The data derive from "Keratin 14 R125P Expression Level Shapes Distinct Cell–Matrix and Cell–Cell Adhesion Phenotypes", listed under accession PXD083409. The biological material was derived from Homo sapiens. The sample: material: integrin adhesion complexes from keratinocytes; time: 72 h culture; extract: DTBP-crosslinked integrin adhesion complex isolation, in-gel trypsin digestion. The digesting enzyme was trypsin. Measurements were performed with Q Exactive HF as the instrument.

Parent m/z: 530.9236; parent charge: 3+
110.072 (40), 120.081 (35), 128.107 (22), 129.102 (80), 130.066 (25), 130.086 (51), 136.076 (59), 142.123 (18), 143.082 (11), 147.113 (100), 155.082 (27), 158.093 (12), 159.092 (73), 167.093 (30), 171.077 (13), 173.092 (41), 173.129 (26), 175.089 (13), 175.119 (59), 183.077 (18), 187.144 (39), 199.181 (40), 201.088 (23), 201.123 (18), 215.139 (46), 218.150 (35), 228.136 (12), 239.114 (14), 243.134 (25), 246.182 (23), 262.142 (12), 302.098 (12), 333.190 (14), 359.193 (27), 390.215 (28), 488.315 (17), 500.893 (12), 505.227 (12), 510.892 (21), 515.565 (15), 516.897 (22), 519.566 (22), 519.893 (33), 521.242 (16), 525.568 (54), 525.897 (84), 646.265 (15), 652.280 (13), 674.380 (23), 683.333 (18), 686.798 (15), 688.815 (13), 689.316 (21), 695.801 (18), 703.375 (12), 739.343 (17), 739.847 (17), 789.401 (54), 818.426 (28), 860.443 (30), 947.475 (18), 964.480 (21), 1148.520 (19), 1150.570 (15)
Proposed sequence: ITSTFH[+57.0215]QDVDGWK, 65%
Neutral mass: 1589.749 Da
Labelled peaks: 147.113 -> y1 | 333.190 -> y2 | 390.215 -> y3 | 521.242 -> y8++ | 688.815 -> y11++ | 739.343 -> y12++ | 215.139 -> b2 | 129.102 -> y1-H2O | 130.086 -> y1-NH3 | 187.144 -> a2 | 110.072 -> immonium H | 120.081 -> immonium F | 159.092 -> immonium W | 689.316 -> y11++ isotope | 739.847 -> y12++ isotope